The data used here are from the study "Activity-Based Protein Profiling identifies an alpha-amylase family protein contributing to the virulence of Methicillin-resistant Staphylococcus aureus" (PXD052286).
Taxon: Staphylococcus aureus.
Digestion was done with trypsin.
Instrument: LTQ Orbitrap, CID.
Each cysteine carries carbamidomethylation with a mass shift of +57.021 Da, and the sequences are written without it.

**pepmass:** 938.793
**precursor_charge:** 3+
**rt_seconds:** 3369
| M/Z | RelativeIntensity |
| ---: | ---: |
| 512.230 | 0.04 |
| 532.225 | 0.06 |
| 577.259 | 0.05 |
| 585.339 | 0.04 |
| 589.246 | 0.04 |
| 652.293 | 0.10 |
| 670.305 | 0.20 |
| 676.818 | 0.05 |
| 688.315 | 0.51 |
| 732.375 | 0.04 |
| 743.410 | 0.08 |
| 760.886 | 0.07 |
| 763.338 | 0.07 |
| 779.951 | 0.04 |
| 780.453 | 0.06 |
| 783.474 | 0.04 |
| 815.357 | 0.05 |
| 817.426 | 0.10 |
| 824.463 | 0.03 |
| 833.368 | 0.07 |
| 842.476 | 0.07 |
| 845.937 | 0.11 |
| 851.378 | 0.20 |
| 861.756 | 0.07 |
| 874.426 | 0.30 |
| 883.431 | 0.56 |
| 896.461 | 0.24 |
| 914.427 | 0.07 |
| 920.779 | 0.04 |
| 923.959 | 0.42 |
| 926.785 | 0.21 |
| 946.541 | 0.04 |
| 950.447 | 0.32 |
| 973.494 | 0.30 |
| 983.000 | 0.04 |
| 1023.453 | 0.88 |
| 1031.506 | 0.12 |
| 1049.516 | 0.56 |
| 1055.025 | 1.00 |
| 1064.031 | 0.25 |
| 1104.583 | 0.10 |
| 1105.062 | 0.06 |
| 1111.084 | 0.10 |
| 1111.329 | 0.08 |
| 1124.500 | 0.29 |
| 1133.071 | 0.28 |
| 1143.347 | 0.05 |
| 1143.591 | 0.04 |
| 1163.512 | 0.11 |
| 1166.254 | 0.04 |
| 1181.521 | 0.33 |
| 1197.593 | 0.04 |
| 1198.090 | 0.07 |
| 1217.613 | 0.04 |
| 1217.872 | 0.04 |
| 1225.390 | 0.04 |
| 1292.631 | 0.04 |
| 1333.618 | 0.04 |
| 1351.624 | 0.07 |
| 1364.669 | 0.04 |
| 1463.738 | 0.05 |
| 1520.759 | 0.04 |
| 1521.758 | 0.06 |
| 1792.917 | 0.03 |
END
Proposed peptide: VDSTEGVYVVPAFVGLGTPYWDSEAR
Reliability: high, 99%
Formula: C129H188N30O41; Taxon: Staphylococcus aureus; Observed mass: 2813.357 Da; Order not shown by the fragments: V1-E5, P11-A12, P19-Y20, D22-R26
Fragment matches:
512.23: y8^2
532.23: b5
577.26: y5
585.34: internal PAFVGL
589.25: b6
670.31: b7-H2O
688.32: b7
763.34: y6
833.37: b8-H2O
851.38: b8
874.43: y16-H2O^2
883.43: y16^2
923.96: y17-H2O^2
950.45: b9
973.49: y18-H2O^2
1023.45: y8
1031.51: b10-H2O
1049.52: b10
1055.03: y19-H2O^2
1064.03: y19^2
1124.50: y9
1133.07: y21-H2O^2
1163.51: y10-H2O
1181.52: y10
1197.59: y22-H2O^2
1198.09: y22-NH3^2
1217.61: b12
1333.62: y12-H2O
1351.62: y12
1364.67: b13
1463.74: b14
1520.76: b15
1521.76: b15 iso1